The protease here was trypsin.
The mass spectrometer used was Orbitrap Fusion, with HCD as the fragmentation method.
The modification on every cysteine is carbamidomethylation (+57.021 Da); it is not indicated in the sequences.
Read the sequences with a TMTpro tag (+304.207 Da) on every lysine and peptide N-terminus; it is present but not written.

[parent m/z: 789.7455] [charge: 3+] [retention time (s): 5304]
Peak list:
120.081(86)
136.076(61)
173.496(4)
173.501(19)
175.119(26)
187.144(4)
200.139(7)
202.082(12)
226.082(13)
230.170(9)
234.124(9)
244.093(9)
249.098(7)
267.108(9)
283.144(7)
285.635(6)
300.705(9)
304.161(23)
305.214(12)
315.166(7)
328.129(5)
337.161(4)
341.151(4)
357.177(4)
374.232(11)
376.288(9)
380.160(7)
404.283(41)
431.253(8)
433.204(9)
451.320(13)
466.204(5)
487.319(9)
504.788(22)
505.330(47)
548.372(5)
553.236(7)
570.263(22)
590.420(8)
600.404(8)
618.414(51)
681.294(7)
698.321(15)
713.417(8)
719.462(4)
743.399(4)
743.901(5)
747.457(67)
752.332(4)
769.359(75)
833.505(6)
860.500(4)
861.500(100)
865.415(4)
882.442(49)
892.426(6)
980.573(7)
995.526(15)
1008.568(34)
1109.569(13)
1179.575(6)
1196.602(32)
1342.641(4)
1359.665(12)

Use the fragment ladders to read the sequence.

The neutral mass of the precursor (m/z 789.7455, 3+) is 2366.215 Da.

y series, reading in from the C-terminus, initial value water plus a proton (19.018):
y1 175.119: +156.101 = R
y2 304.161: +129.042 = E
y3 433.204: +129.043 = E
y4 570.263: +137.059 = H
y5 698.321: +128.058 = Q
y6 769.359: +71.038 = A
y7 882.442: +113.083 = L/I
y8 995.526: +113.084 = L/I
y9 1109.569: +114.043 = N
y10 1196.602: +87.033 = S
y11 1359.665: +163.063 = Y
Last y -> MH+ (whole peptide): 1007.56 = residues left unassigned

b ladder, starting at 1.007 for a proton, read from the N-terminus:
b1 404.283: +403.276 = V with the terminal +304.21
b2 505.330: +101.047 = T
b3 618.414: +113.084 = L/I
b4 747.457: +129.043 = E
b5 861.500: +114.043 = N
b6 1008.568: +147.068 = F

Matched to VTLENFYSNLIAQHEER, 2366.219 Da calc. The mass differences alone cannot distinguish L from I.

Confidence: very high, 99%
Peak assignments:
120.081  Imm-F
136.076  Imm-Y
175.119  y1
202.082  internal-SN
226.082  internal-EN-H2O
244.093  internal-EN
249.098  internal-HE-H2O
267.108  internal-HE
285.635  y4^2
304.161  y2
305.214  tag ion
315.166  internal-SNL
337.161  internal-AQH
341.151  y5-NH3^2
357.177  internal-LEN
376.288  a1
404.283  b1
433.204  y3
466.204  internal-AQHE
487.319  b2-H2O
505.330  b2
553.236  y4-NH3
570.263  y4
590.420  a3
600.404  b3-H2O
618.414  b3
681.294  y5-NH3
698.321  y5
719.462  a4
747.457  b4
752.332  y6-NH3
769.359  y6
833.505  a5
861.500  b5
865.415  y7-NH3
882.442  y7
980.573  a6
995.526  y8
1008.568  b6
1109.569  y9
1179.575  y10-NH3
1196.602  y10
1342.641  y11-NH3
1359.665  y11